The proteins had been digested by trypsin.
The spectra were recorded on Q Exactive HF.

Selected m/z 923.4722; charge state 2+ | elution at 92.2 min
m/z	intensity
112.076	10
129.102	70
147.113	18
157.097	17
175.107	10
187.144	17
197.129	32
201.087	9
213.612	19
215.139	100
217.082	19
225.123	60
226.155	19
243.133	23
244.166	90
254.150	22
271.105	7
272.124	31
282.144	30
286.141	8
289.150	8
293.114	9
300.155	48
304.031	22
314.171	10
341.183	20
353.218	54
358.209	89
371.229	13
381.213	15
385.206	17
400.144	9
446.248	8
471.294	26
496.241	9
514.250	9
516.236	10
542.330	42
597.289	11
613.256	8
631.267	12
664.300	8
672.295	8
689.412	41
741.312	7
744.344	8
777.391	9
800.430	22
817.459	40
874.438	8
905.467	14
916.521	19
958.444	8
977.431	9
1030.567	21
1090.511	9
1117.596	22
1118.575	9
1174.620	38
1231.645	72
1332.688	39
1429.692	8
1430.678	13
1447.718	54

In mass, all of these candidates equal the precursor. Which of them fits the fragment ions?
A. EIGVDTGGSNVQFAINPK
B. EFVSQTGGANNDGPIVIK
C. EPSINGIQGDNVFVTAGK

Result: A, EIGVDTGGSNVQFAINPK. Looking at matched b and y ions, we get 16 for A, 1 for B and 1 for C.

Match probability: 0.99
Assigned peaks: 129.10 is y1-H2O, 147.11 is y1, 157.10 is internal GV, 215.14 is a2, 217.08 is internal DT, 225.12 is b2-H2O, 226.16 is y2-H2O, 243.13 is b2, 244.17 is y2, 272.12 is internal GVD, 282.14 is b3-H2O, 300.16 is b3, 341.18 is y3-NH3, 358.21 is y3, 381.21 is b4-H2O, 385.21 is internal IGVD, 471.29 is y4, 496.24 is b5-H2O, 514.25 is b5, 542.33 is y5, 597.29 is b6-H2O, 800.43 is y7-NH3, 817.46 is y7, 916.52 is y8, 1030.57 is y9, 1117.60 is y10, 1174.62 is y11, 1231.65 is y12, 1332.69 is y13, 1429.69 is y14-H2O, 1430.68 is y14-NH3, 1447.72 is y14